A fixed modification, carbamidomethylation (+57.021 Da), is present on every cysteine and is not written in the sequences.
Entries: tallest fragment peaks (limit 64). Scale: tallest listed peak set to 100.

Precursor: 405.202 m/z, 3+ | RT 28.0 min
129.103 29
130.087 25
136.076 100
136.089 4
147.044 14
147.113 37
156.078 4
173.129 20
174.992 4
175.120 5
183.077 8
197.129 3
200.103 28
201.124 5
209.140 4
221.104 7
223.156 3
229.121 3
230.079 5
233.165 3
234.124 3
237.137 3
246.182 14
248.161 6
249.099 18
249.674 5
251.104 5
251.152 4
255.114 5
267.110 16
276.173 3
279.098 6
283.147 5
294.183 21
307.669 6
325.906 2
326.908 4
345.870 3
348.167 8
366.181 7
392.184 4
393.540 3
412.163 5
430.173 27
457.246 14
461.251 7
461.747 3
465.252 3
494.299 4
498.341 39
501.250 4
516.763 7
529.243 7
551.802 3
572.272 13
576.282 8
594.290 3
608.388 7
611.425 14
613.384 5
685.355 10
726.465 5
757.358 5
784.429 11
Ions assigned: y1-H2O = 129.103 | y1-NH3 = 130.087 | imm(Y) = 136.076 | y1 = 147.113 | LD-CO internal = 201.124 | HV-CO internal = 209.140 | LD internal = 229.121 | HV internal = 237.137 | EH-H2O internal = 249.099 | DY-CO internal = 251.104 | EH internal = 267.110 | y2-H2O = 276.173 | DY internal = 279.098 | y2 = 294.183 | EHV-H2O internal = 348.167 | EHV internal = 366.181 | LDY internal = 392.184 | b3-H2O = 412.163 | b3 = 430.173 | y3 = 457.246 | y7(2+) = 461.251 | a4 = 501.250 | y8-H2O(2+) = 516.763 | b4 = 529.243 | y4 = 572.272 | y5 = 685.355 | b6 = 757.358 | y6 = 784.429
Top candidate: YEHVLDYFK (0.99)
Calculated monoisotopic mass: 1212.5815 Da
Share of listed intensity explained: 61%
Backbone bonds with an ion: 7 of 8
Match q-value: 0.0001
Precursor neutral mass: 1212.584 Da

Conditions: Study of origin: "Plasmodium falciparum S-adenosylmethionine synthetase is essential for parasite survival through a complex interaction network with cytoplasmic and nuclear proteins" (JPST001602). Sample conditions: organism: Plasmodium falciparum; strain: NF54; extract: streptavidin pull-down of biotinylated proteins; method: nanoLC-MS/MS Orbitrap Exploris 480 DDA positive mode. Digest: trypsin. Fragmentation mode: HCD.